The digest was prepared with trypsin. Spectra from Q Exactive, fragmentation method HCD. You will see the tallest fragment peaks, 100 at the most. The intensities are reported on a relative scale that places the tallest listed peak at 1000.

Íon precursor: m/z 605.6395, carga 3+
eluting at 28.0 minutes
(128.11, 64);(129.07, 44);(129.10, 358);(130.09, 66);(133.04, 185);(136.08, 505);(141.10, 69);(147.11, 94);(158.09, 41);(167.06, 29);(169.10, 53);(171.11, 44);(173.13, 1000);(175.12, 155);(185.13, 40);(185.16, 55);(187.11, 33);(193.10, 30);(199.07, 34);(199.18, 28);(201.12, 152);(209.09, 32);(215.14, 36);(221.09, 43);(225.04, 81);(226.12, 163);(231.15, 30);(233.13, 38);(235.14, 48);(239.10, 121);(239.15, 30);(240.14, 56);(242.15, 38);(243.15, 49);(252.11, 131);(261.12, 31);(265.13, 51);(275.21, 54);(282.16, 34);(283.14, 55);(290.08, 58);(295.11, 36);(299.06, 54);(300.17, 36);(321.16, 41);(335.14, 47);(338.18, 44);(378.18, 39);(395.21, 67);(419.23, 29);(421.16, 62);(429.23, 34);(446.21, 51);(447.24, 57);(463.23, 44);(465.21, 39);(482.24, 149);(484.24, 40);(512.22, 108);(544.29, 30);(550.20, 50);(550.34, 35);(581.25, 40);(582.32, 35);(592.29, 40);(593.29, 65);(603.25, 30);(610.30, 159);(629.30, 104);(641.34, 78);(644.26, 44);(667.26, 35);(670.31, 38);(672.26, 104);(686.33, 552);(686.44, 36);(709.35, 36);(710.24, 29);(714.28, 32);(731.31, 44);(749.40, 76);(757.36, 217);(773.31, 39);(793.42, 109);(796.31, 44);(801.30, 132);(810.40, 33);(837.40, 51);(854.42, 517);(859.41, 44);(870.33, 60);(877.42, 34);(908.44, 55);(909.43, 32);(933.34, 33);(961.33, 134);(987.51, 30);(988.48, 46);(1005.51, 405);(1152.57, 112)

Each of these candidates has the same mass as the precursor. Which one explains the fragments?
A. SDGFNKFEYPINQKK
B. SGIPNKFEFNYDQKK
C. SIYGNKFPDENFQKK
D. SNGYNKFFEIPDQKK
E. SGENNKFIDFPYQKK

Answer: C

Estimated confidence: very strong, 99%
Interpreted peaks: a2 173.13; imm Y 136.08; y8 1005.51; y1-H2O 129.10; b2 201.12; y9 1152.57; y6 793.42; y1 147.11; y1-NH3 130.09; GNKF internal 447.24; y7 908.44; y2 275.21; y7-NH3²⁺ 446.21; YGN internal 335.14; y8-NH3 988.48; YGNK internal 463.23; GNK internal 300.17; y4 550.34; b7 810.40; PDENF internal 603.25